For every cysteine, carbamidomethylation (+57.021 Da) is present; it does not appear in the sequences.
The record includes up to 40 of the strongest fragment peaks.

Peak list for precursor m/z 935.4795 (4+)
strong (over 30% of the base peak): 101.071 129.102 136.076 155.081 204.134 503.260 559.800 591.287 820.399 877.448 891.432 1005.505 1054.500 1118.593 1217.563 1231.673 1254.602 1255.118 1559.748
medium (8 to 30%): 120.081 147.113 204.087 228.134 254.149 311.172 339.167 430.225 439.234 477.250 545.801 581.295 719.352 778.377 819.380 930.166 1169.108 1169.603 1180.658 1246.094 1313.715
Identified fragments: 136.076 = Imm-Y; 503.260 = b9²⁺; 129.102 = y1-H2O; 820.399 = y7; 1231.673 = b11; 204.134 = y2; 559.800 = b10²⁺; 1054.500 = y9; 891.432 = y8; 1118.593 = b10; 1254.602 = y23²⁺; 1005.505 = b9; 1217.563 = y10; 877.448 = b8; 591.287 = y5; 1559.748 = y14; 101.071 = Imm-Q; 155.081 = internal PG; 1169.603 = b22²⁺; 311.172 = internal PGVG; 228.134 = internal VQ; 778.377 = b7; 120.081 = Imm-F; 254.149 = internal PGV; 430.225 = b8-H2O²⁺; 439.234 = b8²⁺; 147.113 = y1; 719.352 = y6; 1246.094 = y23-NH3²⁺; 477.250 = y4
Candidate: EQAVHNVVQLLPGVGTFYNLGTALYYATQNCLGK
Conf.: 0.90
Could also be: n/a
Chemical formula: C169H260N44O50S | Monoisotopic mass: 3737.8876 Da | Precursor error: +0.4 ppm | Share of listed intensity explained: 85% | Bonds covered: 16 of 33 | Precursor neutral mass: 3737.889 Da | Order taken from the database: E1-V7, P12-L20, G21-T22, A23-L24, C31-L32

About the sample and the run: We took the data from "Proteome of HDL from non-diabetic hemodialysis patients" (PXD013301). Sample from Homo sapiens. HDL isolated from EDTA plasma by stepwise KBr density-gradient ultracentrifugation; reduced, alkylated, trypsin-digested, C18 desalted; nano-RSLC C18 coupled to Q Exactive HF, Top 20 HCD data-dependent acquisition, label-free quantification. Experimental condition: material: HDL from plasma; clinical group: hemodialysis, non-diabetic. Proteolytic enzyme: trypsin.